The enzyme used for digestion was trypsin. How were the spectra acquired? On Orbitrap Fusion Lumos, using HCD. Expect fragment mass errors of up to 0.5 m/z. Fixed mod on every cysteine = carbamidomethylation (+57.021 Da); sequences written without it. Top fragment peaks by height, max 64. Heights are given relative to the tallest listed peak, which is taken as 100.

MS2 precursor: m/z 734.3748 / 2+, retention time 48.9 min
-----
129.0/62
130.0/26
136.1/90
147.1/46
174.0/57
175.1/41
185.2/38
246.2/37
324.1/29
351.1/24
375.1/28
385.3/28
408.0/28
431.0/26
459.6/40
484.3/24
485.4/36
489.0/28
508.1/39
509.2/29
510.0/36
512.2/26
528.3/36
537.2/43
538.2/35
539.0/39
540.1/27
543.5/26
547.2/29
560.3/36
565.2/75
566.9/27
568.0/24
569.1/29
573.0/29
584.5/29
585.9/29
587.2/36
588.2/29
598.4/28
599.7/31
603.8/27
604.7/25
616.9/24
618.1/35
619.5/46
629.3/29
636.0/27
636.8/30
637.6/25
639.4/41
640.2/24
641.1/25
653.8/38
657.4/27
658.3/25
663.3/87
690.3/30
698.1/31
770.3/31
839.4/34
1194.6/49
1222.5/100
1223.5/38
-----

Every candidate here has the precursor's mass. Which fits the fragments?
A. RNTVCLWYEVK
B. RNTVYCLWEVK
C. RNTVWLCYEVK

Result: C, RNTVWLCYEVK.

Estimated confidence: very high
Explained peaks:
147.1  y1+
246.2  y2+
375.1  y3+
698.1  y5+
599.7  y9++
657.4  b5+
770.3  b6+
1222.5  b9+
629.3  a5+
129.0  a1+ or y1-H2O+
136.1  imm Y
1223.5  b9+ 13C